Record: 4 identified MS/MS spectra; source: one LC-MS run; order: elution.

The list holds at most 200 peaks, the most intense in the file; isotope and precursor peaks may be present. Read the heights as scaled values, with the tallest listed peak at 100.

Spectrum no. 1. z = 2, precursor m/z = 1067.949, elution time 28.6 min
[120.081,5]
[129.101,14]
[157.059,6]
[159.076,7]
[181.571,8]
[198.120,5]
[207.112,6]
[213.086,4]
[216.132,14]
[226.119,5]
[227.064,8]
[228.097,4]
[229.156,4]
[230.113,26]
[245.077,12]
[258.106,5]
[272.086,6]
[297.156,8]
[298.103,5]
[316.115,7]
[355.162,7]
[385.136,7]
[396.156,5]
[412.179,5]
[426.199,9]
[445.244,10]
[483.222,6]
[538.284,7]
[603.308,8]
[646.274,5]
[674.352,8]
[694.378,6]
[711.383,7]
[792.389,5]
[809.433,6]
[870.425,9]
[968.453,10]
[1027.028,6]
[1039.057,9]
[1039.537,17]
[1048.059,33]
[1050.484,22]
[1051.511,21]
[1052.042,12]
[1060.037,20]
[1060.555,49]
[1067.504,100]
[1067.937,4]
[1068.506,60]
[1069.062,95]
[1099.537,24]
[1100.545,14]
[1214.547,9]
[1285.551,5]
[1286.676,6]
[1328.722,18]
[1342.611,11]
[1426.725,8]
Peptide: EDASSDSTGADPAQEAGTSKPN
Probability correct: 0.90
Other possibilities: none in contention
Modified residues: none
Bond coverage: 9 of 21
Residues the ladder does not order: E1-D2, S4-T8, G9-A10, P12-E15, G17-T18, S19-K20, P21-N22
Peak identities: 230.113 y2, 445.244 y4, 603.308 y6, 674.352 y7, 1099.537 y11, 1214.547 y12, 1342.611 y14, 245.077 b2, 316.115 b3, 213.086 y2-NH3, 227.064 b2-H2O, 298.103 b3-H2O, 385.136 b4-H2O, 258.106 internal EAG, 297.156 internal PAQ, 355.162 internal ADPA, 426.199 internal PAQE, 1100.545 y11 13C

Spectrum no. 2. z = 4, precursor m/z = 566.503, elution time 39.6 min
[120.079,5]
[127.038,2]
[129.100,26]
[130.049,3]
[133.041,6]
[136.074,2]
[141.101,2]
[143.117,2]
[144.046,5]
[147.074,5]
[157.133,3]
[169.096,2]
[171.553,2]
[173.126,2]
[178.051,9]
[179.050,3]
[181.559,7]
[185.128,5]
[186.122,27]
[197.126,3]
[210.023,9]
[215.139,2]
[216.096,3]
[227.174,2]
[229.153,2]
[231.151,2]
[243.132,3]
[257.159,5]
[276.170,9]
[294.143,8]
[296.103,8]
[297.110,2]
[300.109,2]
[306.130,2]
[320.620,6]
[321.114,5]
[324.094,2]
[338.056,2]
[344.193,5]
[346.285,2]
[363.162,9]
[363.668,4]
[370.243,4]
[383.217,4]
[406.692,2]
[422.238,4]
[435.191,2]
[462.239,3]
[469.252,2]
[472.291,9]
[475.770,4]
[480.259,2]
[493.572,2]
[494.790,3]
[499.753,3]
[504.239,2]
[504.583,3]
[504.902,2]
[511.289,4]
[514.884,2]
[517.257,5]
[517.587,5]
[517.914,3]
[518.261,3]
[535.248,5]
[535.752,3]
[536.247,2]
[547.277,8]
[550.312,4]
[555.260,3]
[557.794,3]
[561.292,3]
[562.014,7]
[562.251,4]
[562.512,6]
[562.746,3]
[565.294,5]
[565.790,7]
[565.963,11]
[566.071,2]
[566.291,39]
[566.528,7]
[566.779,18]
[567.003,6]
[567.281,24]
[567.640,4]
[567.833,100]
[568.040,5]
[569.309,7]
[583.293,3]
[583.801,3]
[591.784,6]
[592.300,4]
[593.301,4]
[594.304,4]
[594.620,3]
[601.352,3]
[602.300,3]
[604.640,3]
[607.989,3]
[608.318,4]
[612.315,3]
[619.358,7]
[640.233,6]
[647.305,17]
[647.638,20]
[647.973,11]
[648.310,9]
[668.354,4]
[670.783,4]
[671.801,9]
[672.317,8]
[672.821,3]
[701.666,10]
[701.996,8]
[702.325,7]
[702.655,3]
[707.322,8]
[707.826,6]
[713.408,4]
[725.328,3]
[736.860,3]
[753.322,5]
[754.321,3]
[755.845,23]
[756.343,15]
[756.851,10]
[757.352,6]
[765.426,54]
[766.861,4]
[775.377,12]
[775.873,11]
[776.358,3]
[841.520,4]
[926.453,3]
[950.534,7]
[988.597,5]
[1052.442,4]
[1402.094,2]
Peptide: C[+57.0215]YC[+57.0215]RIPAC[+57.0215]IAGERRYGTC[+57.0215]
Probability correct: 0.99
Other possibilities: none in contention
Modified residues: carbamidomethylation on C1, carbamidomethylation on C3, carbamidomethylation on C8 and carbamidomethylation on C18
Bond coverage: 10 of 17
Residues the ladder does not order: C3-R4, A10-E12, R13-T17
Peak identities: 179.050 y1, 406.692 y6^2, 535.248 y9^2, 591.784 y10^2, 671.801 y11^2, 707.322 y12^2, 755.845 y13^2, 504.239 y13^3, 647.305 y16^3, 701.666 y17^3, 640.233 b4, 320.620 b4^2, 753.322 b5, 1052.442 y9-NH3, 133.041 a1, 296.103 a2, 562.251 p-NH3^4, 136.074 Imm-Y, 535.752 y9^2 13C, 647.638 y16^3 13C, 647.973 y16^3 13C2, 648.310 y16^3 13C3, 701.996 y17^3 13C, 702.325 y17^3 13C2, 702.655 y17^3 13C3, 707.826 y12^2 13C, 754.321 b5 13C, 756.343 y13^2 13C, 756.851 y13^2 13C2, 757.352 y13^2 13C3

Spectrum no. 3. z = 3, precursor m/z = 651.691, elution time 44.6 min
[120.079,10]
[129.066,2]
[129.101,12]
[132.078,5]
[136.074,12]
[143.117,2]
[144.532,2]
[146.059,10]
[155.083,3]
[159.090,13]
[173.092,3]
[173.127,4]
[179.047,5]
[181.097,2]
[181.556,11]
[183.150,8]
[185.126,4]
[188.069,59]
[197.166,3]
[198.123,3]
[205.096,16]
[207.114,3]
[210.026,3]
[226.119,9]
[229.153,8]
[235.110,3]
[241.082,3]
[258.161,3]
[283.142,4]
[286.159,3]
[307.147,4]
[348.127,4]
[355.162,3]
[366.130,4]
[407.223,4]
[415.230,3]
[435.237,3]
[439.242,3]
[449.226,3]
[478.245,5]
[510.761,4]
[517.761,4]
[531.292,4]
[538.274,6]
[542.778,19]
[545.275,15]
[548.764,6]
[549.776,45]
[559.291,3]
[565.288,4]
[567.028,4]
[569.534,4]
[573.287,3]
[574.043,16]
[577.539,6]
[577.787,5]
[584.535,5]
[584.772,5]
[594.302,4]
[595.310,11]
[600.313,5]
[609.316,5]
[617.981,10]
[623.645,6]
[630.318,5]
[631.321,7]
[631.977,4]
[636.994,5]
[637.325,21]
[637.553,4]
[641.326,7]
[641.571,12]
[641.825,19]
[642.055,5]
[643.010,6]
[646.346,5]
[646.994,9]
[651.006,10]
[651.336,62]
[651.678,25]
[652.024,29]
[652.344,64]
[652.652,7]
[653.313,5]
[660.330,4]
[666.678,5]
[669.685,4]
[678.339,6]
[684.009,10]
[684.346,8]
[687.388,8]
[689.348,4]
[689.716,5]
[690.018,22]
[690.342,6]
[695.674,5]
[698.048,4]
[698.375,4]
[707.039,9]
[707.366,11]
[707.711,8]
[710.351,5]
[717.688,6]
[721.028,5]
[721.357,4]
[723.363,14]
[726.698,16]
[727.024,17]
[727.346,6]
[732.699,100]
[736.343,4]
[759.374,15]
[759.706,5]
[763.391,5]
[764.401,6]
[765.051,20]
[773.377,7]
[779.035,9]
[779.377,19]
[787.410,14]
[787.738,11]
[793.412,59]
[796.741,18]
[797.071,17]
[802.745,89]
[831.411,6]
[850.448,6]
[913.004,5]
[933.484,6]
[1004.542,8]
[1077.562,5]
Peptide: KYLGPQYVAGITNLKKC[+57.0215]
Probability correct: 0.90
Other possibilities: none in contention
Modified residues: carbamidomethylation on C17
Bond coverage: 9 of 16
Residues the ladder does not order: Y2-Q6, A9-G10, I11-T12, N13-L14
Peak identities: 179.047 y1, 307.147 y2, 435.237 y3, 1004.542 y9, 913.004 y16^2, 687.388 b6, 850.448 b7, 1077.562 b10, 646.346 b12^2, 531.292 y4-NH3, 689.348 y12-NH3^2, 136.074 Imm-Y

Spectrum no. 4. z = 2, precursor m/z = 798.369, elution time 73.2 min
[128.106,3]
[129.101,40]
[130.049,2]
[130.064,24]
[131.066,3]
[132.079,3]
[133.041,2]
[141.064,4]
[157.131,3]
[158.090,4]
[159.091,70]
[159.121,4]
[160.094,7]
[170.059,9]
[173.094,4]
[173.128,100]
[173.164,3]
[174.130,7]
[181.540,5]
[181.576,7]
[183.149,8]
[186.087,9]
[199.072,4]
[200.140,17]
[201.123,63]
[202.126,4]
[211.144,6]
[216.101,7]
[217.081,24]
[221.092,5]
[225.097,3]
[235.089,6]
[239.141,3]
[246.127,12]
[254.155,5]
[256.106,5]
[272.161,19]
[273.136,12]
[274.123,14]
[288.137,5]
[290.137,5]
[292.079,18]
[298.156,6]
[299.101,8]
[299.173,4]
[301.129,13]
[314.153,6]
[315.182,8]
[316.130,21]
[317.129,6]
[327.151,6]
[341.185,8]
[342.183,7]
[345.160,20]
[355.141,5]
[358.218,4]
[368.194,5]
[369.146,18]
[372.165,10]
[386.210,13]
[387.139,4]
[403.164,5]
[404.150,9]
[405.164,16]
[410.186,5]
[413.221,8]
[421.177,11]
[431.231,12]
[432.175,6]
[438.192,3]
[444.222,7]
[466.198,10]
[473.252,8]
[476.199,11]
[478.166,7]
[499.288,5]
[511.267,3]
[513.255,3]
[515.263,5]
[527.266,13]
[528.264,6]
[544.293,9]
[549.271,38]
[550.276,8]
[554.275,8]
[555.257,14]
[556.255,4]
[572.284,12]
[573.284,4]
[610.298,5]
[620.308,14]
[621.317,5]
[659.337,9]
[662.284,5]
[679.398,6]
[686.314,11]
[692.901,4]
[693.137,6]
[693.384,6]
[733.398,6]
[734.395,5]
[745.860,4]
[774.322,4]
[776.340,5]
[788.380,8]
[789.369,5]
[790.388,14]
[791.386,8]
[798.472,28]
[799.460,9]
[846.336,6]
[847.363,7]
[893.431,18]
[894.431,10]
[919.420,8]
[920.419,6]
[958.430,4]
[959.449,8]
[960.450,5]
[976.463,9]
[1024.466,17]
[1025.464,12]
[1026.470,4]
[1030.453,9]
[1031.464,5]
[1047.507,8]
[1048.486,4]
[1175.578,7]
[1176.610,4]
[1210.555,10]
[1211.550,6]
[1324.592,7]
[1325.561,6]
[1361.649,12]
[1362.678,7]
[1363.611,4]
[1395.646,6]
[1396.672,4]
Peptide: SLANWMC[+57.0215]LAKWES
Probability correct: 0.99
Other possibilities: none in contention
Modified residues: carbamidomethylation on C7
Bond coverage: 11 of 12
Residues the ladder does not order: S1-L2
Peak identities: 235.089 y2, 421.177 y3, 549.271 y4, 620.308 y5, 733.398 y6, 893.431 y7, 1024.466 y8, 1210.555 y9, 1324.592 y10, 1395.646 y11, 201.123 b2, 272.161 b3, 386.210 b4, 572.284 b5, 976.463 b8, 1175.578 b10, 1361.649 b11, 745.860 b12^2, 217.081 y2-H2O, 403.164 y3-H2O, 254.155 b3-H2O, 368.194 b4-H2O, 554.275 b5-H2O, 555.257 b5-NH3, 686.314 b6-NH3, 846.336 b7-NH3, 958.430 b8-H2O, 1030.453 b9-NH3, 173.128 a2, 544.293 a5, 789.369 p-H2O^2, 200.140 internal AK, 246.127 internal C[+57.0215]L-CO, 273.136 internal NW-CO, 274.123 internal C[+57.0215]L, 288.137 internal WE-CO, 292.079 internal MC[+57.0215], 299.173 internal LAN, 301.129 internal NW, 315.182 internal KW, 316.130 internal WE, 345.160 internal C[+57.0215]LA, 405.164 internal MC[+57.0215]L, 432.175 internal NWM, 515.263 internal AKWE, 159.091 Imm-W, 160.094 Imm-W 13C, 174.130 a2 13C, 202.126 b2 13C, 550.276 y4 13C, 556.255 b5-NH3 13C, 573.284 b5 13C, 621.317 y5 13C, 734.395 y6 13C, 894.431 y7 13C, 1025.464 y8 13C, 1026.470 y8 13C2, 1031.464 b9-NH3 13C, 1211.550 y9 13C

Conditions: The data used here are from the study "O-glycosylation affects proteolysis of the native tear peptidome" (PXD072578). Source organism: Homo sapiens. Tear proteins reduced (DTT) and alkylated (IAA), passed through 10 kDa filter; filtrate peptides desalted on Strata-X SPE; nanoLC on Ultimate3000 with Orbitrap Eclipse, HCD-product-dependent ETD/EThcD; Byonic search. Sample conditions: material: tear fluid; extract: endogenous peptides (10 kDa filtrate). The workflow contained no protease digestion step. Fragmentation was carried out by HCD, with Orbitrap Eclipse as the instrument.